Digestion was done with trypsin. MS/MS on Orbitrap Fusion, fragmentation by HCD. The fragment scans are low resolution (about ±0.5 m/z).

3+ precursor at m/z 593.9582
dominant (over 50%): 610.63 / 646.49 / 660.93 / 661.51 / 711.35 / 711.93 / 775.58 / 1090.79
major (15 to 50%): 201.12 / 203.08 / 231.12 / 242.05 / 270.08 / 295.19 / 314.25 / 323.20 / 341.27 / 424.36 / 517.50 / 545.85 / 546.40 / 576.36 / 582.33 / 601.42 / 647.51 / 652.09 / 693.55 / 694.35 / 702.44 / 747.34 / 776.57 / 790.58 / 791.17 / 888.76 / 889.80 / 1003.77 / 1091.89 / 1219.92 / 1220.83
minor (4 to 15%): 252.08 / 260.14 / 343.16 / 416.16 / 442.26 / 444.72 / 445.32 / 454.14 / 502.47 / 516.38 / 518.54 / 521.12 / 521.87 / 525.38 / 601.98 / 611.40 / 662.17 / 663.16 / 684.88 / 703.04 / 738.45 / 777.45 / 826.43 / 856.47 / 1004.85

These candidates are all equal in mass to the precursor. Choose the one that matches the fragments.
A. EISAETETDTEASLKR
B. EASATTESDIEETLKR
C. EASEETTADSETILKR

B, i.e. EASATTESDIEETLKR. Matched b and y ion counts: 3 for A, 19 for B and 7 for C.

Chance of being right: 99%
Peak labels:
660.93 → y11 2+
775.58 → y6
610.63 → y10 2+
1090.79 → y9
646.49 → y5
711.35 → y12 2+
747.34 → y13 2+
790.58 → y14 2+
1091.89 → y9 isotope
517.50 → y4
545.85 → y9 2+
1219.92 → y10
1003.77 → y8
776.57 → y6 isotope
888.76 → y7
341.27 → b4-H2O
1220.83 → y10 isotope
889.80 → y7 isotope
502.47 → y8 2+
518.54 → y4 isotope
1004.85 → y8 isotope